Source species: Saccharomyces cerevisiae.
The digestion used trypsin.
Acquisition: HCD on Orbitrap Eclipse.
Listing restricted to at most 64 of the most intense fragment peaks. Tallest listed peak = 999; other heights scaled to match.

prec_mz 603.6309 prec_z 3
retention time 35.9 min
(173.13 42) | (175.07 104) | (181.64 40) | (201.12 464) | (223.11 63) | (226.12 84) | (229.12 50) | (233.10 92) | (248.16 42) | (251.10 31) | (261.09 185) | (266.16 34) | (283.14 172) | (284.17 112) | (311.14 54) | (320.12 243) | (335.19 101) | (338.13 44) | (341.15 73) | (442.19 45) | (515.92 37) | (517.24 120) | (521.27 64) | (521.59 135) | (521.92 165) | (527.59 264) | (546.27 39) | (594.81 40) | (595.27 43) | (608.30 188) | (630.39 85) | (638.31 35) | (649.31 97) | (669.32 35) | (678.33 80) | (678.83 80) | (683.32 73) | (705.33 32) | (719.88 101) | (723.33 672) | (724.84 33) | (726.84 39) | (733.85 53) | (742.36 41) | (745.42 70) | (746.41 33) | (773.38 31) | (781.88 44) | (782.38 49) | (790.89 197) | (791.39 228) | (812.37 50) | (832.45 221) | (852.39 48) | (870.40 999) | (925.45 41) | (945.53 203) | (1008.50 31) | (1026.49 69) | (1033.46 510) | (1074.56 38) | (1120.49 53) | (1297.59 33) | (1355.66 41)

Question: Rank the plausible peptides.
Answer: DIPQDTLTIEHFDHK
Certainty: 0.99

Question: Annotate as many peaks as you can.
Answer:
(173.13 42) [unknown] | (175.07 104) [unknown] | (181.64 40) [unknown] | (201.12 464) [a2] | (223.11 63) [unknown] | (226.12 84) [unknown] | (229.12 50) [b2] | (233.10 92) [unknown] | (248.16 42) [unknown] | (251.10 31) [unknown] | (261.09 185) [unknown] | (266.16 34) [y2-H2O] | (283.14 172) [unknown] | (284.17 112) [y2] | (311.14 54) [unknown] | (320.12 243) [unknown] | (335.19 101) [unknown] | (338.13 44) [unknown] | (341.15 73) [unknown] | (442.19 45) [unknown] | (515.92 37) [unknown] | (517.24 120) [unknown] | (521.27 64) [unknown] | (521.59 135) [unknown] | (521.92 165) [unknown] | (527.59 264) [y13+++] | (546.27 39) [y4] | (594.81 40) [unknown] | (595.27 43) [unknown] | (608.30 188) [unknown] | (630.39 85) [unknown] | (638.31 35) [unknown] | (649.31 97) [unknown] | (669.32 35) [y11-H2O++] | (678.33 80) [y11++] | (678.83 80) [y11++ isotope] | (683.32 73) [y5] | (705.33 32) [unknown] | (719.88 101) [unknown] | (723.33 672) [unknown] | (724.84 33) [unknown] | (726.84 39) [unknown] | (733.85 53) [y12-NH3++] | (742.36 41) [y12++] | (745.42 70) [unknown] | (746.41 33) [unknown] | (773.38 31) [unknown] | (781.88 44) [y13-H2O++] | (782.38 49) [y13-H2O++ isotope] | (790.89 197) [y13++] | (791.39 228) [y13++ isotope] | (812.37 50) [y6] | (832.45 221) [unknown] | (852.39 48) [unknown] | (870.40 999) [unknown] | (925.45 41) [y7] | (945.53 203) [unknown] | (1008.50 31) [y8-H2O] | (1026.49 69) [y8] | (1033.46 510) [unknown] | (1074.56 38) [unknown] | (1120.49 53) [unknown] | (1297.59 33) [unknown] | (1355.66 41) [y11]